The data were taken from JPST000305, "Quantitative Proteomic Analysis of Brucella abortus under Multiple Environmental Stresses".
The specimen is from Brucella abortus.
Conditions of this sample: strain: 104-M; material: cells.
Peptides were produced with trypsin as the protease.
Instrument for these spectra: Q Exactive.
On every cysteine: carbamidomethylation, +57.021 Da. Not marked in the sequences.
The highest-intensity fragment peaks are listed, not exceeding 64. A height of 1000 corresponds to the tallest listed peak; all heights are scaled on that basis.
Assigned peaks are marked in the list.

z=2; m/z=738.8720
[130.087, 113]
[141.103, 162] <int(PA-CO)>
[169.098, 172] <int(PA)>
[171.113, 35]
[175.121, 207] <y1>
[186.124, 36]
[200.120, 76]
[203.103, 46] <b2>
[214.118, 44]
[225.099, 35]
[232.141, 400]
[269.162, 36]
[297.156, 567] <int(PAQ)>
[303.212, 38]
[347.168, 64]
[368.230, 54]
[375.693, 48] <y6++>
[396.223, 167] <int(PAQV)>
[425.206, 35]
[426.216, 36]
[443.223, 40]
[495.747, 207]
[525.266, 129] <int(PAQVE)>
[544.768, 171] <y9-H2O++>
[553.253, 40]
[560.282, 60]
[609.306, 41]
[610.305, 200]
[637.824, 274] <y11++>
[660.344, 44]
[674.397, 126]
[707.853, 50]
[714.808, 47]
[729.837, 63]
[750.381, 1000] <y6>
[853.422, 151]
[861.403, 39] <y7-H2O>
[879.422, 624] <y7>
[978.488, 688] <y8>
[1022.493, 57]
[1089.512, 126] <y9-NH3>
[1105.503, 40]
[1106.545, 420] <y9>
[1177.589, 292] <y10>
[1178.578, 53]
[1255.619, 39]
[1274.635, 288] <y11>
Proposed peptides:
1. TTPAQVEPSLYDR (firm, 99%)
Error: +2.6 ppm; Intensity explained: 71%; Organism: Brucella abortus; Observed mass: 1475.729 Da; Termini: one end was not made by the enzyme; Order taken from the database: P8-D12